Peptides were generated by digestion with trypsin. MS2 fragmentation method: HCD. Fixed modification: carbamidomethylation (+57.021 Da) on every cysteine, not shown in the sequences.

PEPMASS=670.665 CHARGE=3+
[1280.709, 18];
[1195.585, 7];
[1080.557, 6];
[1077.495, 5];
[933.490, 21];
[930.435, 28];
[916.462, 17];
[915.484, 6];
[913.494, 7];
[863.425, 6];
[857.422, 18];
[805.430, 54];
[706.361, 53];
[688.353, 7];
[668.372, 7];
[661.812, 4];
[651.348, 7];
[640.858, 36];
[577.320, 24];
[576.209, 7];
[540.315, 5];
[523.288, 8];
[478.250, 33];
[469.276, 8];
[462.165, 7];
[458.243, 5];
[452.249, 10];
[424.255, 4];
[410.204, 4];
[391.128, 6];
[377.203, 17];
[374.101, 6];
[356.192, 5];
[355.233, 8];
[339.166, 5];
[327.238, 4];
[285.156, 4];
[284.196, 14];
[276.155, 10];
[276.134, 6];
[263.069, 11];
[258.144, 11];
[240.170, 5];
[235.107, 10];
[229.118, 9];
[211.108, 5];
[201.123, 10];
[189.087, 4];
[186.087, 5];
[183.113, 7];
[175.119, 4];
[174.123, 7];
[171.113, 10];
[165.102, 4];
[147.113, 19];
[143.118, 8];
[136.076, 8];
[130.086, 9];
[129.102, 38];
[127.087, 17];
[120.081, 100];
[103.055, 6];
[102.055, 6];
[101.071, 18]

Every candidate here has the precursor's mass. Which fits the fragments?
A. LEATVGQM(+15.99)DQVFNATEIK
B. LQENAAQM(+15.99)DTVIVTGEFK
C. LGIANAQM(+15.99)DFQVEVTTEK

C: LGIANAQM(+15.99)DFQVEVTTEK. Matched b and y fragment ions: 1 for A, 1 for B and 18 for C.

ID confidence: very high, 99%
Matched peaks: 101.071 (immonium Q) | 102.055 (immonium E) | 120.081 (immonium F) | 129.102 (y1-H2O+) | 130.086 (y1-NH3+) | 143.118 (a2+) | 147.113 (y1+) | 171.113 (b2+) | 183.113 (internal-VT-H2O) | 186.087 (internal-AN) | 201.123 (internal-VT) | 211.108 (internal-VE-H2O) | 229.118 (internal-VE) | 258.144 (y2-H2O+) | 263.069 (internal-M(+15.99)D) | 276.134 (internal-FQ) | 276.155 (y2+) | 284.196 (b3+) | 327.238 (a4+) | 355.233 (b4+) | 356.192 (internal-GIAN) | 377.203 (y3+) | 391.128 (internal-QM(+15.99)D) | 452.249 (b5-NH3+) | 458.243 (y8-H2O++) | 462.165 (internal-AQM(+15.99)D) | 469.276 (b5+) | 478.250 (y4+) | 523.288 (b6-NH3+) | 540.315 (b6+) | 577.320 (y5+) | 651.348 (b7-NH3+) | 668.372 (b7+) | 688.353 (y6-H2O+) | 706.361 (y6+) | 805.430 (y7+) | 915.484 (y8-H2O+) | 916.462 (y8-NH3+) | 930.435 (b9+) | 933.490 (y8+) | 1077.495 (b10+) | 1080.557 (y9+) | 1195.585 (y10+)